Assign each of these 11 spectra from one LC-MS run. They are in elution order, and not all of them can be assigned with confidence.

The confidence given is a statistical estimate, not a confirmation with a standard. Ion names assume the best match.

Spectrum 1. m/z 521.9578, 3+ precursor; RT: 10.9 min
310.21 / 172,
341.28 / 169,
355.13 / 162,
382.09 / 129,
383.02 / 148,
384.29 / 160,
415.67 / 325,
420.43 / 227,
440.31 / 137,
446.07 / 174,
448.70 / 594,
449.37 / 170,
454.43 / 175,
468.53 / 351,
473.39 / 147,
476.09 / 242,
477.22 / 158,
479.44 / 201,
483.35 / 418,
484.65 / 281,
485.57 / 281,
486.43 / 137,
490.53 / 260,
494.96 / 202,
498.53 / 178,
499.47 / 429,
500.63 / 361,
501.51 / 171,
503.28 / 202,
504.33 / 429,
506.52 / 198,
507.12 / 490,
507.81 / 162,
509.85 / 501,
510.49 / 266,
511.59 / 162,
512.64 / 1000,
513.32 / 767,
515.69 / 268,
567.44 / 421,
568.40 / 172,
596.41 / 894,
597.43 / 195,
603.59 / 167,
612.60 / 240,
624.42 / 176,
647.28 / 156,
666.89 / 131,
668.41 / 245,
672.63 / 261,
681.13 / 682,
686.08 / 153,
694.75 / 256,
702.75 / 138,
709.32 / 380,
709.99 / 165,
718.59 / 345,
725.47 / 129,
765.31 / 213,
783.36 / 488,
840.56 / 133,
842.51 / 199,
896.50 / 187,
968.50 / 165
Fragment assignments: y(3) +HGK (341.28), y(5) +PE (567.44), y(6) +T (668.41), y(7) +D (783.36), y(8) +K(+57.02) (968.50), b(3) +RVQ (384.29), b(4) +V (483.35), b(5) +I (596.41), b(7) +K(+57.02)D (896.50), b(7)++ (448.70), b(8)++ +T (499.47), b(10)++ +PE (612.60), b(11)++ +H (681.13), b(12)++ +G (709.32), y(5) 13C (568.40), b(5) 13C (597.43)
Possible identities:
1. RVQVIK(+57.02)DTPEHGK (likely)

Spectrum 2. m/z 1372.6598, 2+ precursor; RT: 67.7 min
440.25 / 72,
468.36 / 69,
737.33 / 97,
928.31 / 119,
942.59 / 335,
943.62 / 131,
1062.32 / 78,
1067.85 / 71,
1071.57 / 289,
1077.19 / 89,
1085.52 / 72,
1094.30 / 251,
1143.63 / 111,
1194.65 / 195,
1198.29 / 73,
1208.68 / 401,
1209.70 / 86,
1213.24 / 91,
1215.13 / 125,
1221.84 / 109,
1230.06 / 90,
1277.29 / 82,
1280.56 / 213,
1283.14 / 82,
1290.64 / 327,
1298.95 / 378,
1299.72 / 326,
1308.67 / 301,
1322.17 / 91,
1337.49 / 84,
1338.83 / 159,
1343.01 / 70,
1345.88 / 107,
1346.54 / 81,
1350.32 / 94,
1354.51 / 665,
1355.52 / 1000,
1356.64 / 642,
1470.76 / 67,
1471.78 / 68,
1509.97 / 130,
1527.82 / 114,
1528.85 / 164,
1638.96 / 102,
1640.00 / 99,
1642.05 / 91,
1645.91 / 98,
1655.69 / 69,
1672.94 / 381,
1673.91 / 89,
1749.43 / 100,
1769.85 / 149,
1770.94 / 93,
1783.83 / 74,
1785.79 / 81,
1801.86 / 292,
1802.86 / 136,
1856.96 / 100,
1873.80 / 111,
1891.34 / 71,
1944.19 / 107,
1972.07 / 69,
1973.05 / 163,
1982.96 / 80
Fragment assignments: y(9) (942.59), y(11) +HE (1208.68), y(13) +DF (1470.76), y(14) +G (1527.82), y(16) +NQ (1769.85), y(17) +S (1856.96), y(21)++ (1094.30), b(17) (1672.94), b(18) +E (1801.86), b(20) +GL (1972.07), y(19)-H2O (1982.96), b(17)-NH3 (1655.69), b(18)-H2O (1783.83), y(10) or b(12)-NH3 (1071.57), y(9) 13C (943.62), y(11) 13C (1209.70), y(13) 13C (1471.78), b(17) 13C (1673.91), y(16) 13C (1770.94), b(18) 13C (1802.86)
Possible identities:
1. IATATVGEGSSNQGDFHEGLNFAGVHK at M+1 (probable)
PTMs: none; Protein: 2-oxoisovalerate dehydrogenase subunit alpha (NWMN_1423, A0A0H3K8A9); Location: 144-170

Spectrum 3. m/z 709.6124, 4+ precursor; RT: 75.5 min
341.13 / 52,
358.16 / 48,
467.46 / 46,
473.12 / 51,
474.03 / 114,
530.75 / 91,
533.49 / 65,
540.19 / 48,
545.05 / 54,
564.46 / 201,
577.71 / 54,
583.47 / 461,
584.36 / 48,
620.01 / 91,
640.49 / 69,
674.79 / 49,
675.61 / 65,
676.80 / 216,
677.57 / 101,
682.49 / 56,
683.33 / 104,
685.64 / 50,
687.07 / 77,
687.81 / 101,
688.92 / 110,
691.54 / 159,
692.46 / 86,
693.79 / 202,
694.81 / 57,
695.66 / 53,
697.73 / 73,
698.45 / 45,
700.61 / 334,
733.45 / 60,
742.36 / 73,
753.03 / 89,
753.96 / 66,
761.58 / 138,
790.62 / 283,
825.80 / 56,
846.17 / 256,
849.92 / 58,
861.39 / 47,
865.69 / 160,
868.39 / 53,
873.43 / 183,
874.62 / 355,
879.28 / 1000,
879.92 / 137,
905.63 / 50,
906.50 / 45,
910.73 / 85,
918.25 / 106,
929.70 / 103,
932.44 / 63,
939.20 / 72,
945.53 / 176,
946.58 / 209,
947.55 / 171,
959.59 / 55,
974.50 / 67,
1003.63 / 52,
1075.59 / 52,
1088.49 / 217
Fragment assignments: y(2) +H(+57.02)K (341.13), y(6) (683.33), y(15)++ (825.80), y(16)++ +P (874.62), y(16)+++ (583.47), y(17)++ +E (939.20), b(9) (959.59), b(10) +E (1088.49), b(14)++ (742.36), b(16)++ +NC(+57.02) (879.92), y(11)++ or b(12)-H2O++ (620.01), y(12)++ or b(13)-H2O++ (676.80), y(14)++ or b(15)-H2O++ (790.62)
Possible identities:
1. SLSSDDKIIEPANINC(+57.02)PGQIVVSGH(+57.02)K (likely)

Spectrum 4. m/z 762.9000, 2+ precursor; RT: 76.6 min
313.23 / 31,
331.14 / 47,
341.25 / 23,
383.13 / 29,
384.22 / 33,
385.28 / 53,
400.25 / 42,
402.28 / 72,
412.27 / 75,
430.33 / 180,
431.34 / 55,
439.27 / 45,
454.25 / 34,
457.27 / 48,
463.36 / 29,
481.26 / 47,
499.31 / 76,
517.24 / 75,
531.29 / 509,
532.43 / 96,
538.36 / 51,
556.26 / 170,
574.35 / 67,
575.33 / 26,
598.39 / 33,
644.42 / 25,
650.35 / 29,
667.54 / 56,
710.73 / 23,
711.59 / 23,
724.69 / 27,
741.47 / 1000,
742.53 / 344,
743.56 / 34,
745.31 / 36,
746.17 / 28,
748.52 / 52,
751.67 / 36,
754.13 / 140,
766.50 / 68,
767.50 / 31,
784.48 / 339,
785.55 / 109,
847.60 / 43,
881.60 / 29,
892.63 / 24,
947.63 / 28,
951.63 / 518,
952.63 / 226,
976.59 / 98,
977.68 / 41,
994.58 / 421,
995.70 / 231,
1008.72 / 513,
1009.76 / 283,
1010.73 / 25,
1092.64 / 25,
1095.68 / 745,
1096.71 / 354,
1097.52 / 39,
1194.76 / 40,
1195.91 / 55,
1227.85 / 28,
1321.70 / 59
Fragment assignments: y(4) (531.29), y(5) +L (644.42), y(6) +P (741.47), y(8) +PI (951.63), y(9) +G (1008.72), y(10) +S (1095.68), y(11) +V (1194.76), b(4) (331.14), b(5) +V (430.33), b(6) +S (517.24), b(7) +G (574.35), b(9) +PI (784.48), b(10) +P (881.60), b(11) +L (994.58), b(14) +PTE (1321.70), b(4)-H2O (313.23), b(5)-H2O (412.27), b(6)-H2O (499.31), b(7)-H2O (556.26), b(9)-H2O (766.50), b(11)-H2O (976.59), a(5) (402.28), precursor-H2O++ (754.13), b(5) 13C (431.34), y(4) 13C (532.43), b(7) 13C (575.33), y(6) 13C (742.53), b(9)-H2O 13C (767.50), b(9) 13C (785.55), y(8) 13C (952.63), b(11)-H2O 13C (977.68), b(11) 13C (995.70), y(9) 13C (1009.76), y(10) 13C (1096.71)
Possible identities:
1. SGADVSGPIPLPTEK(+57.02) (possible)
2. SGADVSGPIPLPTE(+57.02)K (unlikely)
The peaks do not settle the modification site.

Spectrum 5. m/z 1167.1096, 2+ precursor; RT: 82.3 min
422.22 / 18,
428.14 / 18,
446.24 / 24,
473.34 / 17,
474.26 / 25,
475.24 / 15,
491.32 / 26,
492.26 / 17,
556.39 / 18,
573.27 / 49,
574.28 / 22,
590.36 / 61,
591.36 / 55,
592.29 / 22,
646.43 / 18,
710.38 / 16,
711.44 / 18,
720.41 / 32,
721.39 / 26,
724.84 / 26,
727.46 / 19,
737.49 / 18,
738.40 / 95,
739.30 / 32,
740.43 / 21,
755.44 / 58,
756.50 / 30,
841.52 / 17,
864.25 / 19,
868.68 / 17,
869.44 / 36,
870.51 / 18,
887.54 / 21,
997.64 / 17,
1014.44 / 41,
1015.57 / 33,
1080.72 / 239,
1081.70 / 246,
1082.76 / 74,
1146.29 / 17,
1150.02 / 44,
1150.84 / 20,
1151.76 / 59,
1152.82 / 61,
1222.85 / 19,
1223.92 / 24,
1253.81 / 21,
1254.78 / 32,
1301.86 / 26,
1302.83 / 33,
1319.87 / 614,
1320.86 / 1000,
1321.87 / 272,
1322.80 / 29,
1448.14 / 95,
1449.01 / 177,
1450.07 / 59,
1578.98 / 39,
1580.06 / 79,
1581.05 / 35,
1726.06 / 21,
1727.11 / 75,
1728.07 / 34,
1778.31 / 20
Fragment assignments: y(6) (556.39), y(12) (1080.72), y(13) +A (1151.76), y(15) +PA (1319.87), y(16) +K (1448.14), y(17) +M (1578.98), y(18) +F (1726.06), b(4) (422.22), b(7) +SVF (755.44), b(9) +MK (1014.44), b(12) +PAA (1253.81), y(15)-H2O (1301.86), y(15)-NH3 (1302.83), b(5)-H2O (491.32), b(6)-H2O (590.36), b(7)-NH3 (738.40), b(8)-NH3 (869.44), b(7)-NH3 13C (739.30), b(7) 13C (756.50), b(8)-NH3 13C (870.51), b(9) 13C (1015.57)
Possible identities:
1. (+57.02)-YGSGSVFMKPAAPGTGVIAGGPVR (unlikely)

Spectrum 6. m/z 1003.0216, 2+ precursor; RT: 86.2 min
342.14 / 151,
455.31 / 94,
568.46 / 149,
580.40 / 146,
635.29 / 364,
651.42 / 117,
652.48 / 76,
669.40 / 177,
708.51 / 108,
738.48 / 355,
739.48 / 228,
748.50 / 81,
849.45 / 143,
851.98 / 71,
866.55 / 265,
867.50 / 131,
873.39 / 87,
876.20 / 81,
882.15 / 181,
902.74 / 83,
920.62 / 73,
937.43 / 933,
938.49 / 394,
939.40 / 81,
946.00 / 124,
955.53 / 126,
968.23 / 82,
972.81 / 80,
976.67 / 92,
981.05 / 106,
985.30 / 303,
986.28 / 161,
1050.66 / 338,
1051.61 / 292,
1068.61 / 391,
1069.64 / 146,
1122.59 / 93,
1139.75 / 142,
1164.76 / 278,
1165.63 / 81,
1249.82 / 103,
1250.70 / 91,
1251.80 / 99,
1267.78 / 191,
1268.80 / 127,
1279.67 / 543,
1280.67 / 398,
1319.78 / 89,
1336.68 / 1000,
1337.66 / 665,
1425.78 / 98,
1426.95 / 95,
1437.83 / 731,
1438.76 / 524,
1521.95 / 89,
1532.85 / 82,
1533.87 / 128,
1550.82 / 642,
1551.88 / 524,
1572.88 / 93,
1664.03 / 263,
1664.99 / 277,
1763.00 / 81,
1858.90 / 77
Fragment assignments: y(5) (580.40), y(7) +GT (738.48), y(8) +Q (866.55), y(9) +A (937.43), y(10) +I (1050.66), y(11) +N (1164.76), y(12) +N(+0.98) (1279.67), y(13) +G (1336.68), y(14) +T (1437.83), y(15) +L (1550.82), y(16) +I (1664.03), y(17) +V (1763.00), y(17)++ (882.15), y(18)++ +Q (946.00), b(3) +NQV (342.14), b(4) +I (455.31), b(5) +L (568.46), b(6) +T (669.40), b(9) +GN(+0.98)N (955.53), b(10) +I (1068.61), b(11) +A (1139.75), b(12) +Q (1267.78), b(14) +GT (1425.78), b(15) +F (1572.88), b(18) +NAT (1858.90), y(8)-NH3 (849.45), y(9)-NH3 (920.62), y(13)-NH3 (1319.78), y(15)-H2O (1532.85), y(15)-NH3 (1533.87), b(6)-H2O (651.42), b(7)-H2O (708.51), b(11)-NH3 (1122.59), b(12)-H2O (1249.82), y(8) 13C (867.50), y(9) 13C (938.49), b(10) 13C (1069.64), y(11) 13C (1165.63), b(12) 13C (1268.80), y(12) 13C (1280.67), y(13) 13C (1337.66), b(14) 13C (1426.95), y(14) 13C (1438.76), y(15) 13C (1551.88), y(16) 13C (1664.99)
Possible identities:
1. NQVILTGN(+0.98)NIAQGTFNATK (likely)
2. NQVILTGNN(+0.98)IAQGTFNATK (unlikely)
The peaks do not settle the modification site.

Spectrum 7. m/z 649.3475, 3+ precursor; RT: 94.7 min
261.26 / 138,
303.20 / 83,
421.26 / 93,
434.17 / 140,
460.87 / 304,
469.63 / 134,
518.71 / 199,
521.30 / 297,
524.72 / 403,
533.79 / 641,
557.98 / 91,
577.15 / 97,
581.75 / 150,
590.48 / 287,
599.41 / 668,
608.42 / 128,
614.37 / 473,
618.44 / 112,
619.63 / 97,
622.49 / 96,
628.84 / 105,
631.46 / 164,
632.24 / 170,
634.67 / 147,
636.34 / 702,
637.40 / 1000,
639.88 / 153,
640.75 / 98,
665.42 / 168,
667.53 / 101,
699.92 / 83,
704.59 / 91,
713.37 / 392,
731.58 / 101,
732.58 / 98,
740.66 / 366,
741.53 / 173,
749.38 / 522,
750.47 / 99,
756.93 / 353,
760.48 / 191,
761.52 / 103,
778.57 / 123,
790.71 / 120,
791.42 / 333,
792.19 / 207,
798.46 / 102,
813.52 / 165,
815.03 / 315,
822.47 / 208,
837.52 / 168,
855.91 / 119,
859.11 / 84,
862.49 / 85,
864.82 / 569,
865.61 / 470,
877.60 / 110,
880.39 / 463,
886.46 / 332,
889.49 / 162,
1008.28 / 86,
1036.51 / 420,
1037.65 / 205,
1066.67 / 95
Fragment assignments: y(2) +QR (303.20), y(3) +M (434.17), y(4) +S (521.30), y(4)++ (261.26), y(5) +D (636.34), y(6) +L (749.38), y(7) +M (880.39), b(6) (665.42), b(8) +TA (837.52), b(10) +TQ (1066.67), b(10)++ (533.79), b(11)++ +M (599.41), b(13)++ +LD (713.37), b(14)++ +S (756.93), b(15)++ +M (822.47), b(16)++ +Q (886.46), y(7)-H2O (862.49), b(9)-H2O++ (460.87), b(13)-H2O++ (704.59), b(16)-H2O++ (877.60), y(6) 13C (750.47)
Possible identities:
1. (+57.02)-LGKPVITATQMLDSMQR (possible)
2. LGK(+57.02)PVITATQMLDSMQR (unlikely)
The peaks do not settle the modification site.

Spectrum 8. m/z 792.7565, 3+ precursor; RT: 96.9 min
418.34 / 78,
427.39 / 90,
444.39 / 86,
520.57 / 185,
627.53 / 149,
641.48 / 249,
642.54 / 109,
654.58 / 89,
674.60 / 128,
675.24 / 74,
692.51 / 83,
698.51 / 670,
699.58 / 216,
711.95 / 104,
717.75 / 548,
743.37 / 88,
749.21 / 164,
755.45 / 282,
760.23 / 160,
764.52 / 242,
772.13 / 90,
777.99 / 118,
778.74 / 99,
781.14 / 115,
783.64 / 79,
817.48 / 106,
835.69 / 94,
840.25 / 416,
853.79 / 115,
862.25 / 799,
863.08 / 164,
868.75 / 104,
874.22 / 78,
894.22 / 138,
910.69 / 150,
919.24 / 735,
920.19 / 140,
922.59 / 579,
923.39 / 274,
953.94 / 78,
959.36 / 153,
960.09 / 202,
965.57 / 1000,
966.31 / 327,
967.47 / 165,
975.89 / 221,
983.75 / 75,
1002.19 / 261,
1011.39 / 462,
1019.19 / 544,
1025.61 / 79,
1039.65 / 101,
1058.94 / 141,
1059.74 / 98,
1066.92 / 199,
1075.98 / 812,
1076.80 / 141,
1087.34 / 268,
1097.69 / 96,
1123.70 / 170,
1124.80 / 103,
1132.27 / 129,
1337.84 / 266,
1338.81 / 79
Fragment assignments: y(6) (698.51), y(7) +H (835.69), y(7)++ (418.34), y(9) +GF (1039.65), y(9)++ (520.57), y(11)++ +VD (627.53), y(13)++ +KD (749.21), y(15)++ +PE (862.25), y(16)++ +N (919.24), y(17)++ +I (975.89), y(18)++ +A (1011.39), y(18)+++ (674.60), y(19)++ +E (1075.98), y(19)+++ (717.75), y(20)++ +L (1132.27), y(20)+++ (755.45), b(4) (427.39), b(6) +IN (654.58), b(10) (1123.70), b(12) +VD (1337.84), b(15)++ +GFH (840.25), b(19)++ (1058.94), b(20)++ +G (1087.34), y(7)-H2O (817.48), y(8)-NH3 (965.57), b(18)++ or y(18)-H2O++ (1002.19), y(6) 13C (699.58), b(10) 13C (1124.80), b(12) 13C (1338.81)
Possible identities:
1. ILEAINPEKDVDGFHPINIGK(+57.02) (possible)
2. ILEAINPEKDVDGFH(+57.02)PINIGK (unlikely)
The peaks do not settle the modification site.

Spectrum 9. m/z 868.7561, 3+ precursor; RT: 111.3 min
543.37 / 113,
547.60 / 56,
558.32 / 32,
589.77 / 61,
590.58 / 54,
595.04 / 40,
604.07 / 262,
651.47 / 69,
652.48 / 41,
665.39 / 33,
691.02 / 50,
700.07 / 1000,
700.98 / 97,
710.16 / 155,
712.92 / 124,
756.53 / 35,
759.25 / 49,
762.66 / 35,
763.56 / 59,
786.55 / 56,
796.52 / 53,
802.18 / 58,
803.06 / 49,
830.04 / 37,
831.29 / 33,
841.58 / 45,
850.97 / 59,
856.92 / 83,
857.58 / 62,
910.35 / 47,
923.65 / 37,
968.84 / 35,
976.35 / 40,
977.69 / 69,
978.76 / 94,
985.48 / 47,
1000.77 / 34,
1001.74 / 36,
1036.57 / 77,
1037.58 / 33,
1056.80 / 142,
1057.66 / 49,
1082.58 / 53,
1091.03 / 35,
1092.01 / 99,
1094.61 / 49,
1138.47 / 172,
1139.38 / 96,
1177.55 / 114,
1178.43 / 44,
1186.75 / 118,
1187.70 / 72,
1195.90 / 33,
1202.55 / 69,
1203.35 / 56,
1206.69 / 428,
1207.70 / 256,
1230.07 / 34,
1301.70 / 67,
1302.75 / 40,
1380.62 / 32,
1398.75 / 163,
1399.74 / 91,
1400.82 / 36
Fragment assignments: y(10) (1186.75), y(11) +N(+0.98) (1301.70), y(12) +P (1398.75), y(12)++ (700.07), y(13)++ +L (756.53), y(15)++ +LG (841.58), y(17)++ +HH (978.76), y(19)++ +GV (1056.80), y(20)++ +Y (1138.47), b(7) (786.55), b(8) +H (923.65), b(9) +L (1036.57), b(11) +GL (1206.69), b(11)++ (604.07), b(13)++ +PN(+0.98) (710.16), b(18)++ (977.69), b(9) 13C (1037.58), y(10) 13C (1187.70), b(11) 13C (1207.70), y(11) 13C (1302.75), y(12) 13C (1399.74)
Possible identities:
1. SLEYGVHHLGLPN(+0.98)GESFDLDYIK (probable)
PTMs: deamidation on N13; Precursor error: -3.0 ppm; Protein: Carbamoyl phosphate synthase large chain (carB, A6QGA4); Location: 399-421

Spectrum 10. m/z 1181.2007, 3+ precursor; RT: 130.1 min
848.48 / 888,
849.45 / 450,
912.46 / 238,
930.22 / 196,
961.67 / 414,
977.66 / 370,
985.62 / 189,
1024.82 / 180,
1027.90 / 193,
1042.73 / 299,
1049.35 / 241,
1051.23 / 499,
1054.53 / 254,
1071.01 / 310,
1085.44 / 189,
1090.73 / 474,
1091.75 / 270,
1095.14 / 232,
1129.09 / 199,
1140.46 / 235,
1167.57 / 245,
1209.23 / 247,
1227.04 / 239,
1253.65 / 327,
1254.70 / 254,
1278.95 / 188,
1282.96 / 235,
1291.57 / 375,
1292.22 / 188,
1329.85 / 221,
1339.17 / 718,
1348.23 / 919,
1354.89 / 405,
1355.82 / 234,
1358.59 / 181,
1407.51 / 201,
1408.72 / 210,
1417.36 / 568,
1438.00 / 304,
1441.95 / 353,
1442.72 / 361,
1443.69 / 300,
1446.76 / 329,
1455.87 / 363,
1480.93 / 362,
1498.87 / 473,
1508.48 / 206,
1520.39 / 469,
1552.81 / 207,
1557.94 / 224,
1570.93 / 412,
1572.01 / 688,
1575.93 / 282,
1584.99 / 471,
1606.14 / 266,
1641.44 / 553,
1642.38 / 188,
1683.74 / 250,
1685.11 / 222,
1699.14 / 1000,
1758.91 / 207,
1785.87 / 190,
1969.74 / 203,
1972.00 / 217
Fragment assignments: y(7) (848.48), y(8) +L (961.67), y(9) +E (1090.73), y(10) +Y (1253.65), y(11) +T (1354.89), y(12) +S (1441.95), y(13) +E (1570.93), y(14) +I (1683.74), b(16)++ (930.22), b(17) +I (1972.00), b(18)++ +E (1051.23), y(13)-H2O (1552.81), y(7) 13C (849.45), y(9) 13C (1091.75), y(10) 13C (1254.70), y(11) 13C (1355.82)
Possible identities:
1. AFQSLYN(+0.98)GHYNQDFATIESTYELSQEELDK (possible)
2. AFQSLYNGHYN(+0.98)QDFATIESTYELSQEELDK (unlikely)
3. AFQ(+0.98)SLYNGHYNQDFATIESTYELSQEELDK (unlikely)
4. AFQSLYNGHYNQ(+0.98)DFATIESTYELSQEELDK (unlikely)
The peaks do not settle the modification site.
Protein: ATP synthase subunit delta (atpH, A6QIV0); Location: 94-123

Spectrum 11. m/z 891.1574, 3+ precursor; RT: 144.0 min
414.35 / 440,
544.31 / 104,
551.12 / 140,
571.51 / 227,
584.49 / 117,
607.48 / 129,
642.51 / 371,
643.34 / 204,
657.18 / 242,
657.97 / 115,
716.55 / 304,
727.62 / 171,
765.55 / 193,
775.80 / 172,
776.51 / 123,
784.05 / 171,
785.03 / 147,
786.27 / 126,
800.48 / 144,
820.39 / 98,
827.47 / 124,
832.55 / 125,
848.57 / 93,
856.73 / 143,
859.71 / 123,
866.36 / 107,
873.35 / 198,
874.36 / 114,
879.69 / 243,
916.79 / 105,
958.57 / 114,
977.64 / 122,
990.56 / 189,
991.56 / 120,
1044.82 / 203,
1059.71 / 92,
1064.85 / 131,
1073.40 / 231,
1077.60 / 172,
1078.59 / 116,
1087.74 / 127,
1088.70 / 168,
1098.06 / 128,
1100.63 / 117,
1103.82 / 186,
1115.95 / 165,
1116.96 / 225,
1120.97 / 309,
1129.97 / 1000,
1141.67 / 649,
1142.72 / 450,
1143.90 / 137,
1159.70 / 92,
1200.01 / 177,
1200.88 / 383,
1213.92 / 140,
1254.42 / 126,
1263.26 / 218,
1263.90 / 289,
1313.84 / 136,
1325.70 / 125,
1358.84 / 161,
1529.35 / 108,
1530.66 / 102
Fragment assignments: y(4) (414.35), y(6) +GL (584.49), y(8) +NE (827.47), y(9) +Y (990.56), y(10) +I (1103.82), y(12) +PI (1313.84), b(7) (859.71), b(8) +V (958.57), b(9) +E (1087.74), b(9)++ (544.31), b(10) +I (1200.88), b(12) +GT (1358.84), b(18)++ (1044.82), b(19)++ +G (1073.40), b(20)++ +L (1129.97), b(22)++ +PA (1213.92), b(23)++ +V (1263.26), b(20)-H2O++ (1120.97), b(23)-H2O++ (1254.42), a(9) (1059.71), y(9) 13C (991.56)
Possible identities:
1. (+26.02)-VKDYVDIVEIGTPIIYNEGLPAVK (likely)

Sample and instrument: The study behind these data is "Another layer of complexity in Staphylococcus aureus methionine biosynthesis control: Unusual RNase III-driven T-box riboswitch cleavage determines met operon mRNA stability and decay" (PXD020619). The biological source of the sample is Staphylococcus aureus subsp. aureus str. Newman. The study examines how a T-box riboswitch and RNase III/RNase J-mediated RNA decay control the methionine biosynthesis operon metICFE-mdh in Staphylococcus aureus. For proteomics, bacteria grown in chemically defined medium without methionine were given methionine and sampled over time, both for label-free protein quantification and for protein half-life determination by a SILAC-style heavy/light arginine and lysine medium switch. Experimental condition: strain: Newman; material: cells; medium: chemically defined medium without methionine; treatment: methionine addition after methionine deprivation; dose: 10 mM methionine; time: 240 min after methionine addition; method: Orbitrap Elite, label-free. Protein cleavage by trypsin. Fragmentation by CID. Fragment m/z values are accurate only to about 0.5.